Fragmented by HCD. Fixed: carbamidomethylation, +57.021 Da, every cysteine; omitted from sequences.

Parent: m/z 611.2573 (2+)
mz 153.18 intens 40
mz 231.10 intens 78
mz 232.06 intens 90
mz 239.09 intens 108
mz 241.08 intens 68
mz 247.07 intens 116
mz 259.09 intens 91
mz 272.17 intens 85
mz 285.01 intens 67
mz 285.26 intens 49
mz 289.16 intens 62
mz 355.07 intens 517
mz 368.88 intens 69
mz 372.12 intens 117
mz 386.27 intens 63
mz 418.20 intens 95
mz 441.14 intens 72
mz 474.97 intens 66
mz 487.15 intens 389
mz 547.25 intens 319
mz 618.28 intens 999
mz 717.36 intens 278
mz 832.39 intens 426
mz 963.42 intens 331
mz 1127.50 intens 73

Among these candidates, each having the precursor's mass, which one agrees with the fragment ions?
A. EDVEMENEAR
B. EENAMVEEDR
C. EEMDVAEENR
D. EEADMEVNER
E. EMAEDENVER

Candidate C, EEMDVAEENR. Matched b and y ions stand at 1 for A, 2 for B, 7 for C, 3 for D and 0 for E.

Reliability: near certain, 99%
Peaks accounted for: a2 = 231.10, b2-H2O = 241.08, int(MD) = 247.07, b2 = 259.09, y2 = 289.16, b3-H2O = 372.12, y3 = 418.20, b4-H2O = 487.15, y4 = 547.25, y5 = 618.28, y6 = 717.36, y8 = 963.42